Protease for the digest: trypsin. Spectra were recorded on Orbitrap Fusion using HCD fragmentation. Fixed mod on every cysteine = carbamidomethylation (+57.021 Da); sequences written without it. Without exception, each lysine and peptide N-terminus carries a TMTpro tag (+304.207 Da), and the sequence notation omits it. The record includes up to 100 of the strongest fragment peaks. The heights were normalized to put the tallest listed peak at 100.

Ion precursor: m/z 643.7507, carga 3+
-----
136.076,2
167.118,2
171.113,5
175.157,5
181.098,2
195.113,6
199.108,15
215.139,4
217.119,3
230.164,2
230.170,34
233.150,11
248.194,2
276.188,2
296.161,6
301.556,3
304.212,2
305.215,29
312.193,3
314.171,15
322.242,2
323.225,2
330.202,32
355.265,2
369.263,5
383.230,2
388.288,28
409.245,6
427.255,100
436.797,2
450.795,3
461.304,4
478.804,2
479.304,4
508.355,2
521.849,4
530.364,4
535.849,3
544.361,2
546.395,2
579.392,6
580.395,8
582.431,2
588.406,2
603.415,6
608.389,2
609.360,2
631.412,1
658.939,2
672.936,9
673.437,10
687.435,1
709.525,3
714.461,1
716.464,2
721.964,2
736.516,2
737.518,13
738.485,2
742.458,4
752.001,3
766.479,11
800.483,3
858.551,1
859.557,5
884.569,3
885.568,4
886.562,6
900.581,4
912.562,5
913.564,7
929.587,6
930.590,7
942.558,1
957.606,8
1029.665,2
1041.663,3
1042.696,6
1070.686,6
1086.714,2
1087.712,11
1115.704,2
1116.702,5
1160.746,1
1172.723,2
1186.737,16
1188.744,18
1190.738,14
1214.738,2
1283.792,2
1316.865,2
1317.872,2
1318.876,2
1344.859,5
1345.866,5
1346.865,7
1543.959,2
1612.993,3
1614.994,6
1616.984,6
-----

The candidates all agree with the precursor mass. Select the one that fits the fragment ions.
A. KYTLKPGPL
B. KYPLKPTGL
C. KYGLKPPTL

The answer is C, KYGLKPPTL.

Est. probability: 0.99
Ions assigned: immonium Y (136.08), y2-H2O (215.14), y2 (233.15), int PPT (296.16), cleaved tag (305.22), y3-H2O (312.19), y3 (330.20), b1^2 (369.26), y4-H2O (409.25), y4 (427.26), b2^2 (450.80), b3^2 (479.30), b4^2 (535.85), int GLK (603.42), a1 (709.53), b1 (737.52), b5^2 (752.00), int YGLK (766.48), y5 (859.56), b2 (900.58), b3 (957.61), y7 (1029.67), a4 (1042.70), b4 (1070.69)